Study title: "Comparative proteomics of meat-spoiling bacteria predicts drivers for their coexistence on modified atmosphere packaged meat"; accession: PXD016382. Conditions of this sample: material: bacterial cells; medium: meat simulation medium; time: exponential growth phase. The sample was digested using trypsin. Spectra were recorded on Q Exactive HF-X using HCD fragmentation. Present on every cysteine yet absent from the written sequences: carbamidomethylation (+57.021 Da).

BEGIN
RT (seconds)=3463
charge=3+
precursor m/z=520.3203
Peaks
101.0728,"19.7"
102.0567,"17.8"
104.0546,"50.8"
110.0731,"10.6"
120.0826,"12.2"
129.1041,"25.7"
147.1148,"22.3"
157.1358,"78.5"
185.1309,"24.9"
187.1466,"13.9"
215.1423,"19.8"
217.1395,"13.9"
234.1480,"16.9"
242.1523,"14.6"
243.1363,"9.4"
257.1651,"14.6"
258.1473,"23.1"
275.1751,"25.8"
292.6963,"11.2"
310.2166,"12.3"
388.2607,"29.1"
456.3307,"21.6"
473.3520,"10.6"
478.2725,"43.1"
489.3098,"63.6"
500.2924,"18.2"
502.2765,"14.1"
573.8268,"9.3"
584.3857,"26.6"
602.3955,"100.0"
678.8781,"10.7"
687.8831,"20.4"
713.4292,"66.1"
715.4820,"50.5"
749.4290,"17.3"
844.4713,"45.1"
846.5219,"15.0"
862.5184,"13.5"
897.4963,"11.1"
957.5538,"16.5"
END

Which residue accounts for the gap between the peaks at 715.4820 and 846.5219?
A residue mass of 131.0405, that of methionine (M), matches the observed gap of 131.0399.

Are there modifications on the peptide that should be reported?
No, nothing to report.

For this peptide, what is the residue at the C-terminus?
K, lysine.

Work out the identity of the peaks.
602.3955 (y5), 713.4292 (b6), 489.3098 (y4), 104.0546 (imm(M)), 715.4820 (y6), 844.4713 (b7), 388.2607 (y3), 584.3857 (b5), 275.1751 (y2), 129.1041 (y1-H2O), 258.1473 (y2-NH3), 147.1148 (y1), 215.1423 (internal LT), 101.0728 (imm(Q)), 102.0567 (imm(E)), 957.5538 (b8), 846.5219 (y7), 242.1523 (internal IQ), 257.1651 (y2-H2O), 187.1466 (internal LT-CO), 292.6963 (b5^2)

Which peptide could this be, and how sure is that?
KLTIQEMILTLQK
Probability correct: 99%

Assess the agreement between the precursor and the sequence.
Theoretical m/z 520.3127; mass error +14.5 ppm.

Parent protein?
Glycine--tRNA ligase alpha subunit (glyQ, A0AAW8R830, Carnobacterium divergens), residues 4 to 16.